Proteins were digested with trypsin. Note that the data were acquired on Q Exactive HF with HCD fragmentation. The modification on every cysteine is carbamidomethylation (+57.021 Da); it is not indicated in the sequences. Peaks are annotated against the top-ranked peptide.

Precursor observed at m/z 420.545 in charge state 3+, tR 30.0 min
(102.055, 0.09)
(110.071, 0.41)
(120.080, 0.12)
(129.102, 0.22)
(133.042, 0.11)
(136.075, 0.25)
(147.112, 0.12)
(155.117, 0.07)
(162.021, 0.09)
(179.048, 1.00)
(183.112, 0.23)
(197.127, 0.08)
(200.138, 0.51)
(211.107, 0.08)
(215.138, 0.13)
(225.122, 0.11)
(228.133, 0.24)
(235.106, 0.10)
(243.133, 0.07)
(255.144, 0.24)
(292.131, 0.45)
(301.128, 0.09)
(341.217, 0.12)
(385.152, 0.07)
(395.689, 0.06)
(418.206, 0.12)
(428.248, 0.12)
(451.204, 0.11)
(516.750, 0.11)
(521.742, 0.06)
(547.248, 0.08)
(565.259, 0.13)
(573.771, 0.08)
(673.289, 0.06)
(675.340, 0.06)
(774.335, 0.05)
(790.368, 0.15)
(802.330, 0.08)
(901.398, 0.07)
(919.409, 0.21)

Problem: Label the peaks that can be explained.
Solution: 255.144 y2 +HV, 418.206 y3 +Y, 547.248 y4 +E, 675.340 y5 +K, 790.368 y6 +D, 395.689 y6(2+), 919.409 y7 +E, 516.750 y8(2+) +L, 573.771 y9(2+) +N, 228.133 b2 +IN, 341.217 b3 +L, 901.398 y7-18, 451.204 y7-18(2+), 565.259 y9-17(2+), 211.107 b2-17, 200.138 a2, 215.138 int LE-28, 225.122 int LE-18, 243.133 int LE, 301.128 int YH, 102.055 imm E, 110.071 imm H, 136.075 imm Y

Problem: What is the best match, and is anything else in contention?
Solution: INLEDKEYHV
Estimated confidence: confident, 99%